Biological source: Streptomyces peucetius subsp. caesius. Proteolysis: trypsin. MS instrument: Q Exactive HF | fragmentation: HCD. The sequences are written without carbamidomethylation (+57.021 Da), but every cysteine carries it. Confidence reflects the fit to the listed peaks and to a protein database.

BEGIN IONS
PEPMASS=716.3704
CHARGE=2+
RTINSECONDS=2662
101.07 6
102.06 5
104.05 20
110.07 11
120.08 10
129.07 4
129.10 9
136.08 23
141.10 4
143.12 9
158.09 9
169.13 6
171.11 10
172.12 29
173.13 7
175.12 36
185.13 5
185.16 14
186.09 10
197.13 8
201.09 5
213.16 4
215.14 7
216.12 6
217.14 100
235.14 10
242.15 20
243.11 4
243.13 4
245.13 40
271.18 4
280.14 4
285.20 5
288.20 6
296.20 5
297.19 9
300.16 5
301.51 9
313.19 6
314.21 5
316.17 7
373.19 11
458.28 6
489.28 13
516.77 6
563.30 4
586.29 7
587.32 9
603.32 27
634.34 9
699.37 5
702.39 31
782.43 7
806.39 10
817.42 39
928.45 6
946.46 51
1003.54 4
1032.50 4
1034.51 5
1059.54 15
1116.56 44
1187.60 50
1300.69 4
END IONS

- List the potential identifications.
  MLAGLEDVNGGSIR
Estimated confidence: very high, 99%

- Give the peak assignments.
  y1 +R	175.12
y2 +I	288.20
y5 +GGS	489.28
y6 +N	603.32
y7 +V	702.39
y8 +D	817.42
y9 +E	946.46
y10 +L	1059.54
y11 +G	1116.56
y12 +A	1187.60
y13 +L	1300.69
b2 +ML	245.13
b3 +A	316.17
b4 +G	373.19
y1-NH3	158.09
y2-NH3	271.18
y6-NH3	586.29
y9-H2O	928.45
a2	217.14
int AG-CO	101.07
int AG	129.07
int GL-CO	143.12
int GL	171.11
int LA	185.13
int LE-CO	215.14
int LAG	242.15
int LE	243.13
int GLE	300.16
imm E	102.06
imm M	104.05

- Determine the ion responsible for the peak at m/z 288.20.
  m/z: 288.20 | Ion: y2 | Description: the last 2 residues (IR), charge 1+